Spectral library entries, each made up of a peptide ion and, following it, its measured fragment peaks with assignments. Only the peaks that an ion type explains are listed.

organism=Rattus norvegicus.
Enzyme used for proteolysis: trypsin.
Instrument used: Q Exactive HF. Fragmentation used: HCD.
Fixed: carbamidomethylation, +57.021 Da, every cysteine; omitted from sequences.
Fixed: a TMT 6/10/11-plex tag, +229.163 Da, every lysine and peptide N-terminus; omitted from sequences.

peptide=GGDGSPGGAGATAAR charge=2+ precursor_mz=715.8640
459.241 <1000> <b3>
972.485 <720> <y12>
175.119 <520> <y1>
230.170 <363> <cleaved tag>
603.296 <358> <b5>
828.433 <329> <y10>
706.856 <201> <precursor-H2O 2+>
707.349 <174> <precursor-NH3 2+>
229.130 <121> <y2-NH3>
885.419 <94> <b9>
575.302 <89> <a5>
516.264 <84> <b4>
300.166 <84> <y3-NH3>
942.449 <76> <b10>
112.087 <71> <imm R-NH3>
1013.488 <70> <b11>
158.093 <59> <y1-NH3>
1144.531 <59> <y14>
287.193 <55> <b1>
401.216 <52> <y4-NH3>
1114.531 <51> <b12>
317.195 <50> <y3>
674.357 <49> <y8>
1185.564 <45> <b13>
340.160 <43> <internal PGGAG>
811.400 <41> <y10-NH3>
Probability: 0.99

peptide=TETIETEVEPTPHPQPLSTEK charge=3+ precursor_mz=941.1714
1128.650 <1000> <y8>
903.538 <764> <y6>
1261.636 <670> <b9>
681.880 <396> <y10 2+>
847.430 <393> <b13 2+>
780.932 <317> <y12 2+>
1132.593 <287> <b8>
207.124 <282> <internal PH-CO>
235.119 <240> <internal PH>
1033.526 <221> <b7>
1459.741 <213> <b11>
226.119 <206> <internal PQ>
959.987 <206> <b15 2+>
564.828 <184> <y8 2+>
376.273 <174> <y1>
803.441 <155> <b5>
935.172 <144> <precursor-H2O 3+>
693.396 <126> <y4>
674.392 <118> <b4>
230.170 <117> <cleaved tag>
433.218 <108> <internal PTPH>
1362.752 <104> <y10>
460.255 <102> <b2>
452.270 <102> <y6 2+>
561.307 <74> <b3>
1693.859 <72> <b13>
1441.729 <68> <b11-H2O>
771.929 <67> <y12-H2O 2+>
606.368 <64> <y3>
505.320 <60> <y2>
331.222 <58> <b1>
1010.015 <57> <y16 2+>
894.981 <55> <y14 2+>
199.109 <51> <internal PT>
1223.617 <47> <b20 2+>
171.113 <44> <internal PT-CO>
838.431 <42> <b13-H2O 2+>
886.472 <40> <b6-H2O>
1015.530 <40> <b7-H2O>
Probability: 0.99

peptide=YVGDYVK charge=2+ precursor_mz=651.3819
230.171 <1000> <cleaved tag>
376.276 <642> <y1>
638.411 <233> <y3>
393.234 <231> <b1>
664.354 <199> <b4>
136.076 <181> <imm Y>
909.527 <152> <y6>
810.458 <120> <y5>
642.382 <116> <precursor-H2O 2+>
492.302 <109> <b2>
926.486 <92> <b6>
475.348 <73> <y2>
827.424 <69> <b5>
365.241 <61> <a1>
Probability: 0.98

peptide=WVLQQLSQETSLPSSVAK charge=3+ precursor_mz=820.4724
817.501 <1000> <y6>
376.276 <526> <y1>
447.314 <486> <y2>
230.171 <296> <cleaved tag>
884.520 <235> <b5>
997.608 <230> <b6>
633.408 <179> <y4>
756.465 <173> <b4>
1084.640 <149> <b7>
409.253 <130> <y6 2+>
628.410 <102> <b3>
159.092 <93> <imm W>
515.321 <86> <b2>
720.446 <81> <y5>
101.072 <77> <imm Q>
546.382 <69> <y3>
Probability: 0.99

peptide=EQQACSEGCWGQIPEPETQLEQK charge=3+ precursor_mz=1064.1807
1427.759 <1000> <y10>
601.336 <369> <y8 2+>
159.092 <364> <imm W>
1279.526 <343> <b9>
1201.664 <322> <y8>
846.400 <246> <b5>
714.384 <226> <y10 2+>
686.371 <198> <b4>
1062.476 <197> <b7>
633.379 <168> <y3>
504.336 <158> <y2>
227.103 <158> <internal PE>
372.167 <150> <internal WGQ>
376.277 <141> <y1>
1650.693 <139> <b12>
746.462 <134> <y4>
1119.491 <129> <b8>
615.329 <107> <b3>
1763.773 <96> <b13>
933.431 <91> <b6>
199.108 <78> <internal PE-CO>
975.575 <77> <y6>
230.171 <67> <cleaved tag>
770.931 <66> <y11 2+>
874.524 <63> <y5>
186.088 <59> <internal GQ>
1522.623 <58> <b11>
592.830 <54> <y8-NH3 2+>
592.327 <51> <y8-H2O 2+>
101.072 <51> <imm Q>
244.109 <46> <internal WG>
487.268 <45> <b2>
1465.612 <44> <b10>
328.152 <40> <internal PET>
456.212 <40> <internal PETQ>
1409.751 <38> <y10-H2O>
453.201 <34> <internal PEPE>
1330.705 <33> <y9>
Probability: 0.99

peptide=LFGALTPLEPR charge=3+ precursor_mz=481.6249
618.382 <1000> <b4>
611.352 <941> <y5>
272.172 <706> <y2>
731.466 <462> <b5>
547.345 <331> <b3>
306.180 <325> <y5 2+>
514.299 <253> <y4>
590.387 <195> <a4>
183.149 <141> <internal PL-CO>
343.255 <136> <b1>
175.119 <136> <y1>
255.145 <132> <y2-NH3>
401.214 <127> <y3>
712.399 <120> <y6>
230.171 <104> <cleaved tag>
211.144 <93> <internal PL>
490.323 <88> <b2>
703.472 <78> <a5>
832.511 <67> <b6>
340.187 <66> <internal PLE>
215.140 <63> <internal LT>
120.081 <62> <imm F>
315.261 <46> <a1>
475.623 <44> <precursor-H2O 3+>
594.324 <31> <y5-NH3>
804.520 <30> <a6>
158.092 <28> <y1-NH3>
187.144 <26> <internal LT-CO>
814.503 <23> <b6-H2O>
102.055 <21> <imm E>
112.087 <20> <imm R-NH3>
Probability: 0.99